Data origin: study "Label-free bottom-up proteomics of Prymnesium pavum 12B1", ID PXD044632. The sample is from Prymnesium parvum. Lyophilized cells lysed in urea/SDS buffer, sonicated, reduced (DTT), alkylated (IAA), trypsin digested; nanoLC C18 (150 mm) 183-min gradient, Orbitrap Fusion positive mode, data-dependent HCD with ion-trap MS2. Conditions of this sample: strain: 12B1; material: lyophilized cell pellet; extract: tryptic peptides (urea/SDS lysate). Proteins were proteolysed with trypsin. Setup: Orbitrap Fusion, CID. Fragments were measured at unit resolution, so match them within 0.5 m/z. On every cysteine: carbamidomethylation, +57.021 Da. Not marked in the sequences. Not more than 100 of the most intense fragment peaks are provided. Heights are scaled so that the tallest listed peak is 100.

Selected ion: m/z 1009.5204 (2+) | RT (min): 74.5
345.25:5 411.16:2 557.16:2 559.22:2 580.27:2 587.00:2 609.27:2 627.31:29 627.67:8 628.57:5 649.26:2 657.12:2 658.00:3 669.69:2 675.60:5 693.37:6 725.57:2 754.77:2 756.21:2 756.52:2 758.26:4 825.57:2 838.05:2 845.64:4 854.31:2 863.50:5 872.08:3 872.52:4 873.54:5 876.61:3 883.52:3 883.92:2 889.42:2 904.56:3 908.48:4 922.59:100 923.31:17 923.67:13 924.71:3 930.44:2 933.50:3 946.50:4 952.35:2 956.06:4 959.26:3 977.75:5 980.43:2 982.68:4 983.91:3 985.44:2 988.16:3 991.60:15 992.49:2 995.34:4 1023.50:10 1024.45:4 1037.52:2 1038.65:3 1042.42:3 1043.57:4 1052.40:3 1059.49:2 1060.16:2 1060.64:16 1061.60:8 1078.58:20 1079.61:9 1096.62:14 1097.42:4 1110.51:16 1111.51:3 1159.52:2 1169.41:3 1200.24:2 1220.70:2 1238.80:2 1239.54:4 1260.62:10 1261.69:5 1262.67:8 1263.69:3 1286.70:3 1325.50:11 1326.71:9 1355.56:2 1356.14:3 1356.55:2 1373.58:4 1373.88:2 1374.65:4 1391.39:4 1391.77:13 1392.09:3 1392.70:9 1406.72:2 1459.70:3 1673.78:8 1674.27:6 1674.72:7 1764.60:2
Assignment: TYTLTLSQSTPPTPGQPTK (confident, 99%)
PTMs: none | Formula: C89H144N22O31 | Precursor error: -5.2 ppm | Bond coverage: 8 of 18 | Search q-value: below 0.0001 | Organism: Prymnesium parvum | Neutral mass: 2017.026 Da | Order taken from the database: T1-T5, S7-Q8, P12-T13, P14-Q16, P17-K19
Fragment ions:
mz,ion
345.25,y3
580.27,b5
609.27,y6-H2O
627.31,y6
693.37,b6
825.57,y8
904.56,y9-H2O
908.48,b8
922.59,y9
995.34,b9
1023.50,y10
1024.45,y10 iso1
1078.58,b10-H2O
1096.62,b10
1110.51,y11
1111.51,y11 iso1
1220.70,y12-H2O
1262.67,a12
1325.50,y13
1373.58,b13-H2O
1391.77,b13
1673.78,b16